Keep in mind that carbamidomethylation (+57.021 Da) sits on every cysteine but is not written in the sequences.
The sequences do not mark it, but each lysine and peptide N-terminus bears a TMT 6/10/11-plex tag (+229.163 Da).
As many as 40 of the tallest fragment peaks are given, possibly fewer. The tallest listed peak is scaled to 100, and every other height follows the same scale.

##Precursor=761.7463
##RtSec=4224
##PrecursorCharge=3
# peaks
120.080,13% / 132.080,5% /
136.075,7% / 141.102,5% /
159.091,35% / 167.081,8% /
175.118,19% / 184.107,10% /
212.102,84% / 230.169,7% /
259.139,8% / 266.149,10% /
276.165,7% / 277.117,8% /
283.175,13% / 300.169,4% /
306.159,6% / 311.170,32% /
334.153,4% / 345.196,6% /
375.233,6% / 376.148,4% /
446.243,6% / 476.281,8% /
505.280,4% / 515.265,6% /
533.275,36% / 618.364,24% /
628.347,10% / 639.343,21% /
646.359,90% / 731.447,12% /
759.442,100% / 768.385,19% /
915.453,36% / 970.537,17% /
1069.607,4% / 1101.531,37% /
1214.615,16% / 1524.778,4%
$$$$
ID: DTSLIPNVLWFEYTVTR
Certainty: high
Lower-ranked matches: none
Mods: only the fixed ones
Mass error: +0.9 ppm
Matched intensity: 94%
Cleavages seen: 15 of 16
Species: Homo sapiens
Peak identities: 120.08 imm(F) | 136.08 imm(Y) | 159.09 imm(W) | 175.12 y(1) | 184.11 PN-CO internal | 212.10 PN internal | 230.17 whole tag | 259.14 y(2)-NH3 | 276.17 y(2) | 277.12 FE internal | 300.17 LW internal | 306.16 WF-CO internal | 311.17 y(5)-H2O 2+ | 334.15 WF internal | 345.20 b(1) | 375.23 y(3) | 446.24 b(2) | 476.28 y(4) | 505.28 a(3) | 515.27 b(3)-H2O | 533.28 b(3) | 618.36 a(4) | 628.35 b(4)-H2O | 639.34 y(5) | 646.36 b(4) | 731.45 a(5) | 759.44 b(5) | 768.39 y(6) | 915.45 y(7) | 970.54 b(7) | 1069.61 b(8) | 1101.53 y(8) | 1214.62 y(9) | 1524.78 y(12)

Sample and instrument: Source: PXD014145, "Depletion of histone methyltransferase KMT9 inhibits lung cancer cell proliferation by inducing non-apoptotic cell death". Taxonomy: Homo sapiens. For digestion, trypsin was used. The instrument in this experiment was Q Exactive; ions were fragmented by HCD.